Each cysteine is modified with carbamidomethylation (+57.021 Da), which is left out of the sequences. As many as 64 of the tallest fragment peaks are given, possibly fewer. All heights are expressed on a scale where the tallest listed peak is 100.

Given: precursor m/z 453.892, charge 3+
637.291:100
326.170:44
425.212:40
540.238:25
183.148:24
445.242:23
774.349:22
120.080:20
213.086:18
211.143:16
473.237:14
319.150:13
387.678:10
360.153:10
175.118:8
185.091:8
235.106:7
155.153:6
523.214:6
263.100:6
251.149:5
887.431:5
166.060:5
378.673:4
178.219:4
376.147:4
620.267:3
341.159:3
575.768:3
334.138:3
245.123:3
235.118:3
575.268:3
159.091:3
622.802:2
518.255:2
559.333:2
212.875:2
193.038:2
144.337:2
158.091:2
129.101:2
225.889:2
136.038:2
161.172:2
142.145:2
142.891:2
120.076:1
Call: [+26.0157]-IADFIHPDYSR
Probability correct: 90%
Could also be: nothing close
PTMs: an acetaldehyde adduct on the N-terminus; Monoisotopic mass: 1358.6619 Da; Source protein: Diacylglycerol kinase (Fjoh_2113, A5FI24); Measured neutral mass: 1358.654 Da; Residues whose order the peaks leave open: I1-A2, Y9-S10
Identified fragments:
- 637.291: y5
- 326.170: b3
- 425.212: y3
- 540.238: y4
- 183.148: a2
- 445.242: a4
- 774.349: y6
- 120.080: immonium F
- 213.086: PD internal
- 211.143: b2
- 473.237: b4
- 319.150: y5(2+)
- 387.678: y6(2+)
- 175.118: y1
- 185.091: PD-28 internal
- 235.106: DF-28 internal
- 523.214: y4-17
- 263.100: DF internal
- 251.149: IH internal
- 887.431: y7
- 378.673: y6-18(2+)
- 376.147: PDY internal
- 620.267: y5-17
- 575.768: y9(2+) 13C
- 334.138: ADF internal
- 245.123: y2-17
- 235.118: HP internal
- 575.268: y9(2+)
- 158.091: y1-17

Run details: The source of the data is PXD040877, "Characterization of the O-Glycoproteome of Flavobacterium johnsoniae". The material is from Flavobacterium johnsoniae UW101. Sample conditions: strain: UW101; material: soluble fraction; extract: SDS-PAGE gel bands, trypsin digest. enzyme=trypsin. Acquired on Orbitrap Fusion Lumos.